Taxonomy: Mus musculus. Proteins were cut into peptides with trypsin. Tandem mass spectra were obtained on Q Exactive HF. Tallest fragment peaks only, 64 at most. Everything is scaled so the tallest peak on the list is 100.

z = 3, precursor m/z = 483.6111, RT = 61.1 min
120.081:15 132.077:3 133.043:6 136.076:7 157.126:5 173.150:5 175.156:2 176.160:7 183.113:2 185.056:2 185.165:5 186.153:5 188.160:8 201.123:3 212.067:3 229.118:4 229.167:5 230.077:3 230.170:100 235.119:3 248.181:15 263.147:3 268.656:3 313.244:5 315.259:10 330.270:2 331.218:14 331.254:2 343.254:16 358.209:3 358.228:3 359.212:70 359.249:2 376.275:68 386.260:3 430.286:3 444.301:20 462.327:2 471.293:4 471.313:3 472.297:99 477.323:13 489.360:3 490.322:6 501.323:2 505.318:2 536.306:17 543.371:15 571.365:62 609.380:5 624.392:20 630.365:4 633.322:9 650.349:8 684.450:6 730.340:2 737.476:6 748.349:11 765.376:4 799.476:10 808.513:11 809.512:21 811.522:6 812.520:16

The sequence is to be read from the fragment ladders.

Precursor m/z = 483.6111, charge = 3+, neutral mass = 1447.811 Da.

Reading the y ions from the C-terminus, with water plus a proton (19.018) as the start:
y1 376.275: +357.257 = K(+229.16)
y2 536.306: +160.031 = C(+57.02)
y3 650.349: +114.043 = N
y4 765.376: +115.027 = D
What is left from the last y ion to MH+: 683.44 = unidentified residues

With a proton (1.007) as the starting point, the b ladder from the N-terminus reads:
b1 359.212: +358.205 = E with the terminal +229.16
b2 472.297: +113.085 = L/I
b3 571.365: +99.068 = V
b4 684.450: +113.085 = L/I
b5 799.476: +115.026 = D
Gap from the last b ion to MH+ - H2O: 631.33 = unidentified residues

The peptide assignment is [TMT6plex]-ELVLDNC[Carbamidomethyl]K[TMT6plex], for which the calculated mass is 1447.811 Da. The mass differences alone cannot distinguish L from I.

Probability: 99%
Explained peaks:
ion	m/z
y1+ +K[TMT6plex]	376.275
y2+ +C[Carbamidomethyl]	536.306
y2++	268.656
y3+ +N	650.349
y4+ +D	765.376
b1+ +[TMT6plex]-E	359.212
b2+ +L	472.297
b3+ +V	571.365
b4+ +L	684.450
b5+ +D	799.476
y1-NH3+	359.249
y3-NH3+	633.322
y4-NH3+	748.349
a1+	331.218
a2+	444.301
a3+	543.371
LD-CO internal	201.123
LD internal	229.118
DN internal	230.077
imm. C(cam)	133.043
intact tag	230.170